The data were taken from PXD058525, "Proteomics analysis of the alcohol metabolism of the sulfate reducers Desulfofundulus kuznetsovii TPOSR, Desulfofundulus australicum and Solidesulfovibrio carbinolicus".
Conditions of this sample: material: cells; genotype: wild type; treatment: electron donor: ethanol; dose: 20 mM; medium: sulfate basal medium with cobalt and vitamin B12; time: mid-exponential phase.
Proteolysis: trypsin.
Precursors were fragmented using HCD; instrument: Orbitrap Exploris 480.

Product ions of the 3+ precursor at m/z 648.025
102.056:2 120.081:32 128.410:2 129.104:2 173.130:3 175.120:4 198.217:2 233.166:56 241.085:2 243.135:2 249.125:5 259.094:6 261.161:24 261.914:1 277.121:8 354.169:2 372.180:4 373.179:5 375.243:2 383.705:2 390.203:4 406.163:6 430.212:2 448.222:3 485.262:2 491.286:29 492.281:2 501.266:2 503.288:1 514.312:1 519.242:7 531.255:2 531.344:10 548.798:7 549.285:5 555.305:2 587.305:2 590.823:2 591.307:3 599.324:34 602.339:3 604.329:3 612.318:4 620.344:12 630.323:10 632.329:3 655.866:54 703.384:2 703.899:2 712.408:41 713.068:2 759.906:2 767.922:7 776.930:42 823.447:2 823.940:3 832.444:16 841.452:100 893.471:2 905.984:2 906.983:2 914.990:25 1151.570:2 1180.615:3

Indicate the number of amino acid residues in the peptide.
16 residues.

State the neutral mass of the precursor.
Applying (m/z − 1.00728) × 3 yields 1941.053 Da.

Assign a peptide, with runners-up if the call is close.
LFEELITDVVHDRLSR 0.99

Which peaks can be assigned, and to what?
| m/z | ion |
|---|---|
| 841.452 | y14^2 |
| 233.166 | a2 |
| 655.866 | y11^2 |
| 776.930 | y13^2 |
| 712.408 | y12^2 |
| 599.324 | y10^2 |
| 120.081 | immonium F |
| 491.286 | y8^2 |
| 914.990 | y15^2 |
| 261.161 | b2 |
| 832.444 | b14-NH3^2 |
| 531.344 | y4 |
| 277.121 | internal-FE |
| 767.922 | y13-H2O^2 |
| 548.798 | y9^2 |
| 406.163 | internal-FEE |
| 259.094 | internal-EE |
| 249.125 | internal-FE-CO |
| 390.203 | b3 |
| 372.180 | internal-EEL |
| 175.120 | y1 |
| 632.329 | b5 |
| 1180.615 | y10-NH3 |
| 354.169 | internal-EEL-H2O |
| 485.262 | internal-EELI |
| 703.899 | y12-NH3^2 |
| 102.056 | immonium E |
| 241.085 | internal-EE-H2O |
| 243.135 | internal-EL |
| 905.984 | y15-H2O^2 |
| 383.705 | y6-NH3^2 |
| 514.312 | y4-NH3 |